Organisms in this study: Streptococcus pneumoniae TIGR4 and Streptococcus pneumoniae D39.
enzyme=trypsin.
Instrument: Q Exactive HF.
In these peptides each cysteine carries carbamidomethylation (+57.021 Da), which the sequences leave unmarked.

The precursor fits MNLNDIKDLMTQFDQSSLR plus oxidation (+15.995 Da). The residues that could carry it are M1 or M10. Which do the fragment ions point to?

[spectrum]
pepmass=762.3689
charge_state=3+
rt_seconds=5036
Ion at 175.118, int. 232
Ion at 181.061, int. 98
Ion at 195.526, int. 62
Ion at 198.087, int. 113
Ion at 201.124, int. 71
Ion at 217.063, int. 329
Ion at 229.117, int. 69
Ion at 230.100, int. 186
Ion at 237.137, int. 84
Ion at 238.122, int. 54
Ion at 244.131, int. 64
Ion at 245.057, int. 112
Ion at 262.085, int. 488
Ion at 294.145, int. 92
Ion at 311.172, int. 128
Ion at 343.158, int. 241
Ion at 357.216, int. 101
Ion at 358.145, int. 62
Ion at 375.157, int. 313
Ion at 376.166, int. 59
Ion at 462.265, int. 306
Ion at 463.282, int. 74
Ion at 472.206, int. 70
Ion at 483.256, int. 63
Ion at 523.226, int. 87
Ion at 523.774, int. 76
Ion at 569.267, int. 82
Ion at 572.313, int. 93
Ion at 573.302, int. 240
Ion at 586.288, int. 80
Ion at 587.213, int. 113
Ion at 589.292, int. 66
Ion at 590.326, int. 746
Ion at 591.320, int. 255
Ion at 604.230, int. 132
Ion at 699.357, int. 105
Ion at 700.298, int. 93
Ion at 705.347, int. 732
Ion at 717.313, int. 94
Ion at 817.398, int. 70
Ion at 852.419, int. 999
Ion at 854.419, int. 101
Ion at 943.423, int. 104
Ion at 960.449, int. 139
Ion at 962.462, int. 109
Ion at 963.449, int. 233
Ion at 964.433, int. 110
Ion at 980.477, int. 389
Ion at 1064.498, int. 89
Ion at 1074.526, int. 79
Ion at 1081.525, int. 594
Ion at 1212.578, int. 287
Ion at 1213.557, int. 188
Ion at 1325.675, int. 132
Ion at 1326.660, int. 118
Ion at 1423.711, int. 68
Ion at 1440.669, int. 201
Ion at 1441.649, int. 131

With the modification at M1, the peptide reads M(+15.99)NLNDIKDLMTQFDQSSLR. Ion evidence (b(2) at 262.085, y(10) at 1212.578 and y(12) at 1440.669) fits M1, not M10.

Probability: 99%
Explained peaks: 175.12 (y(1)), 198.09 (b(2)-CH4SO), 201.12 (internal SL), 229.12 (internal DI), 244.13 (internal KD), 245.06 (b(2)-NH3), 262.09 (b(2)), 311.17 (b(3)-CH4SO), 343.16 (internal LND), 358.15 (b(3)-NH3), 462.27 (y(4)), 472.21 (b(8)-NH3^2), 572.31 (y(5)-H2O), 573.30 (y(5)-NH3), 587.21 (b(5)-NH3), 590.33 (y(5)), 604.23 (b(5)), 700.30 (b(6)-NH3), 705.35 (y(6)), 717.31 (b(6)), 852.42 (y(7)), 943.42 (b(8)-NH3), 960.45 (b(8)), 962.46 (y(8)-H2O), 963.45 (y(8)-NH3), 980.48 (y(8)), 1064.50 (y(9)-NH3), 1081.53 (y(9)), 1212.58 (y(10)), 1325.68 (y(11)), 1440.67 (y(12))